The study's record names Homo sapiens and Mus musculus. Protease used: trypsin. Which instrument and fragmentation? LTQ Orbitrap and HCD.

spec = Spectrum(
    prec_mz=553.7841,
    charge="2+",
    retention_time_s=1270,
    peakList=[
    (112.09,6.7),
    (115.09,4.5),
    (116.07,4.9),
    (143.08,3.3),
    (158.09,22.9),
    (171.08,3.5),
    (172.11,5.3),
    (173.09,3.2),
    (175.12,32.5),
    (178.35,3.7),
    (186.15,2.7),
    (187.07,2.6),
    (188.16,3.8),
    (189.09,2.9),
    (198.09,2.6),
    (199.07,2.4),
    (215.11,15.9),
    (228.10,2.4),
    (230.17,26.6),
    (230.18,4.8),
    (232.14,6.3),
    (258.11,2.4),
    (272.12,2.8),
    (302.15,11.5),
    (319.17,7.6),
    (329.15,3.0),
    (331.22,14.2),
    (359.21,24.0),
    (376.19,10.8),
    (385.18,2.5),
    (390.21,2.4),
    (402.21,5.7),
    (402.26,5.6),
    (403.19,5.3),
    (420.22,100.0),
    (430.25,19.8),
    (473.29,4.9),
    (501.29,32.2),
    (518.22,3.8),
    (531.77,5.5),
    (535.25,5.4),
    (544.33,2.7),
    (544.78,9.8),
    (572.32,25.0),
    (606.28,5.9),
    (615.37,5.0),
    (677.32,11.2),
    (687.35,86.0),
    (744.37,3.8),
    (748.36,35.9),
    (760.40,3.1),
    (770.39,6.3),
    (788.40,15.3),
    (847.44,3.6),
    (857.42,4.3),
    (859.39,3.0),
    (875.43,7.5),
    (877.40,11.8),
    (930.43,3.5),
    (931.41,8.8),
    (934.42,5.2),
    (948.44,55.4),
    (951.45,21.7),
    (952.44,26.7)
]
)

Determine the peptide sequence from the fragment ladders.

Neutral precursor mass: 1105.554 Da, from m/z 553.7841 at charge 2+.

y ladder (C-terminus first), start = water + proton (19.018):
y1 175.12: +156.10 = R
y2 232.14: +57.02 = G
y3 319.17: +87.03 = S
y4 420.22: +101.05 = T
y5 535.25: +115.03 = D
y6 606.28: +71.03 = A
y7 677.32: +71.04 = A
y8 748.36: +71.04 = A
Whole peptide (MH+) minus the last y ion: 358.20 = E with the terminal +229.16

Reading the b ions from the N-terminus, with a proton (1.007) as the start:
b1 359.21: +358.20 = E with the terminal +229.16
b2 430.25: +71.04 = A
b3 501.29: +71.04 = A
b4 572.32: +71.03 = A
b5 687.35: +115.03 = D
b6 788.40: +101.05 = T
b7 875.43: +87.03 = S
Subtract the last b ion from the whole peptide (MH+, less water): 213.12 = tentatively G + R, or N + V, order unknown

So the match is [TMT6plex]-EAAADTSGR, and its mass works out to 1105.557 Da.

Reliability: very high
Peaks accounted for: 175.12 is y1, 232.14 is y2, 319.17 is y3, 420.22 is y4, 535.25 is y5, 606.28 is y6, 677.32 is y7, 748.36 is y8, 359.21 is b1, 430.25 is b2, 501.29 is b3, 572.32 is b4, 687.35 is b5, 788.40 is b6, 875.43 is b7, 158.09 is y1-NH3, 215.11 is y2-NH3, 302.15 is y3-NH3, 402.21 is y4-H2O, 403.19 is y4-NH3, 518.22 is y5-NH3, 770.39 is b6-H2O, 857.42 is b7-H2O, 331.22 is a1, 402.26 is a2, 473.29 is a3, 544.33 is a4, 760.40 is a6, 847.44 is a7, 544.78 is precursor-H2O(2+), 115.09 is int. AA-CO, 143.08 is int. AA, 171.08 is int. TS-H2O, 187.07 is int. AD, 189.09 is int. TS, 258.11 is int. AAD, 329.15 is int. AAAD, 112.09 is imm(R-NH3), 230.17 is intact tag